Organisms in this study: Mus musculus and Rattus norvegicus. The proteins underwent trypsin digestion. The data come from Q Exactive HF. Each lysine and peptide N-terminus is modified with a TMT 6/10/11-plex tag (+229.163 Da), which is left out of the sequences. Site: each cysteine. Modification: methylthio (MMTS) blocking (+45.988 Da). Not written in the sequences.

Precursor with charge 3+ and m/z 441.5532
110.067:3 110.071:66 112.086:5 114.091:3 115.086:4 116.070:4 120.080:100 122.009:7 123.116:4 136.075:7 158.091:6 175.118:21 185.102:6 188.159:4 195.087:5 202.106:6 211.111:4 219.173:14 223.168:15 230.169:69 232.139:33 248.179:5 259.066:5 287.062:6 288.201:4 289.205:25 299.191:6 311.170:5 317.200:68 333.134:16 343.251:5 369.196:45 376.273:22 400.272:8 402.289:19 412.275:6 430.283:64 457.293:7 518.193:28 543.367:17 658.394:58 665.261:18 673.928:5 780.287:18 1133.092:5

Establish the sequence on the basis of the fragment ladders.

Precursor at m/z 441.5532 and 3+, hence neutral mass 1321.638 Da.

The y ladder begins at 19.018 (water plus a proton) and is read from the C-terminus:
y1 175.118: +156.100 = R
y2 232.139: +57.021 = G
y3 369.196: +137.057 = H
y4 518.193: +148.997 = C(+45.99)
y5 665.261: +147.068 = F
y6 780.287: +115.026 = D
What remains between the final y ion and the whole peptide (MH+)? 542.36 = an unread stretch

b ladder from the N-terminus, baseline proton = 1.007:
b1 317.200: +316.193 = S with the terminal +229.16
b2 430.283: +113.083 = L/I
b3 543.367: +113.084 = L/I
b4 658.394: +115.027 = D

Answer: the peptide is SLIDFCHGR, with calculated mass 1321.647 Da. The mass differences alone cannot distinguish L from I.

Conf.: confident
Peak identities: 120.08 [imm(F)], 230.17 [cleaved tag], 317.20 [b1], 110.07 [imm(H)], 430.28 [b2], 658.39 [b4], 369.20 [y3], 232.14 [y2], 518.19 [y4], 289.21 [a1], 175.12 [y1], 402.29 [a2], 665.26 [y5], 780.29 [y6], 543.37 [b3], 333.13 [y5 2+], 158.09 [y1-NH3], 287.06 [internal CH], 412.28 [b2-H2O], 185.10 [y3 2+], 195.09 [internal HG], 259.07 [internal CH-CO], 112.09 [imm(R-NH3)]